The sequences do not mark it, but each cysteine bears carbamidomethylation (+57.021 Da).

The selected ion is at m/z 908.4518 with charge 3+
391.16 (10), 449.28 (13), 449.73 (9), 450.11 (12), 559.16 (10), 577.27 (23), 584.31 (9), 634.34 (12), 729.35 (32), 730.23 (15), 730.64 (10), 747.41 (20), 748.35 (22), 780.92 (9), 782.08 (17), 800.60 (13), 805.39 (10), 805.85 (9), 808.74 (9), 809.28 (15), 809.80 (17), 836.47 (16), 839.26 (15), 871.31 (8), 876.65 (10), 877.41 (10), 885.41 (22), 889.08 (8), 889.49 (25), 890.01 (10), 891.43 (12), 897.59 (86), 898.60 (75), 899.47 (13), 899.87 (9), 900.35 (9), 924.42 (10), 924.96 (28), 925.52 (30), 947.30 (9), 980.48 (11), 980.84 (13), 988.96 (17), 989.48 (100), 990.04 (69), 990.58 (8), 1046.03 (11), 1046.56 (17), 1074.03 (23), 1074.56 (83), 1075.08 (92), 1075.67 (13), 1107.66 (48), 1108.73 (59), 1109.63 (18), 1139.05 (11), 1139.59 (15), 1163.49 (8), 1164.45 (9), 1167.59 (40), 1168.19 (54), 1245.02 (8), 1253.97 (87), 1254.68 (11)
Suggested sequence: AFGDGEGIEATDSTHQPLPPLTATAVK 90%
Mods: none
Mass error: -4.2 ppm
Stretches of unproven order: A1-D4, T11-D12, S13-Q16, P17-L18, P20-K27
Marked peaks:
mz,ion
391.16,b4
559.16,b6-H2O
577.27,b6
634.34,b7
729.35,b8-H2O
730.23,b8-H2O iso1
747.41,b8
780.92,y15^2
800.60,y8
809.28,b16^2
889.08,y17^2
897.59,y9
924.96,y18^2
947.30,b10
989.48,y19^2
1046.03,y20^2
1074.56,y21^2
1107.66,y11
1139.05,y22^2
1163.49,b12
1167.59,y23^2

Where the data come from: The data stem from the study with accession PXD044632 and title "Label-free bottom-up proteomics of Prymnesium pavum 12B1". Derived from Prymnesium parvum. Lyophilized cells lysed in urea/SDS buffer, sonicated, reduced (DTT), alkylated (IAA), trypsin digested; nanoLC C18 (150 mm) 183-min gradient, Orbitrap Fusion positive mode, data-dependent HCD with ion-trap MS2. Sample conditions: strain: 12B1; material: lyophilized cell pellet; extract: tryptic peptides (urea/SDS lysate). Proteins were cut into peptides with trypsin. For these measurements the instrument was Orbitrap Fusion and fragmentation was done by CID. Expect fragment mass errors of up to 0.5 m/z.